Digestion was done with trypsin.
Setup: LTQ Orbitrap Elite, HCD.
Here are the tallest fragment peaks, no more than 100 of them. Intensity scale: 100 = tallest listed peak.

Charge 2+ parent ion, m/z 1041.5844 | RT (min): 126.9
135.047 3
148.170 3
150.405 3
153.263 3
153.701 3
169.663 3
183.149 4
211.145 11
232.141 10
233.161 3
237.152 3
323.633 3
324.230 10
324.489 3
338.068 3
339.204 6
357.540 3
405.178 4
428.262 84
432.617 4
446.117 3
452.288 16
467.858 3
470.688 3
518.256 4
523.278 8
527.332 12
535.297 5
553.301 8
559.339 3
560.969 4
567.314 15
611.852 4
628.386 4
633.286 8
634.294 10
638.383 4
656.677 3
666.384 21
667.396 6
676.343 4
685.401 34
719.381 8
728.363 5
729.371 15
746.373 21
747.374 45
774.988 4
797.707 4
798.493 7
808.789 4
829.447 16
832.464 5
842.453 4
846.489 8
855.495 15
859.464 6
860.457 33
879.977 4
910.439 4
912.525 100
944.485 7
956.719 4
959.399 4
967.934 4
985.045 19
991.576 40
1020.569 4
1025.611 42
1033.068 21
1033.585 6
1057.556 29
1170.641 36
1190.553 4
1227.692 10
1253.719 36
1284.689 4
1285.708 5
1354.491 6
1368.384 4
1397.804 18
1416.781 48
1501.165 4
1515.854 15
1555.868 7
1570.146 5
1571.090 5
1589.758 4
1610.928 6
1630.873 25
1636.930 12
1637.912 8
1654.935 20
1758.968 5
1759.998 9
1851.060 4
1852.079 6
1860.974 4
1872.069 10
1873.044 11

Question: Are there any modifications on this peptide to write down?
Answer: Yes - succinylation on K8.

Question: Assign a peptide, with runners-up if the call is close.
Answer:
  LPLQDVYK[+100.0160]IGGIGTVPVGR (0.99)

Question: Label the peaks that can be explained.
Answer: y2 at 232.141 | y4 at 428.262 | y5 at 527.332 | y6 at 628.386 | y7 at 685.401 | y8 at 798.493 | y9 at 855.495 | y10 at 912.525 | y11 at 1025.611 | y12 at 1253.719 | y13 at 1416.781 | y14 at 1515.854 | y15 at 1630.873 | y16^2 at 879.977 | y18^2 at 985.045 | b2 at 211.145 | b3 at 324.230 | b4 at 452.288 | b5 at 567.314 | b6 at 666.384 | b7 at 829.447 | b8 at 1057.556 | b9 at 1170.641 | b11 at 1284.689 | y7-18 at 667.396 | b13-17^2 at 719.381 | a2 at 183.149 | precursor-17^2 at 1033.068 | PLQ internal at 339.204 | PLQDV internal at 553.301

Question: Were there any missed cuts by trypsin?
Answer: No missed sites.

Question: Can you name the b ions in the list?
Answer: b2, b3, b4, b5, b6, b7, b8, b9 and b11.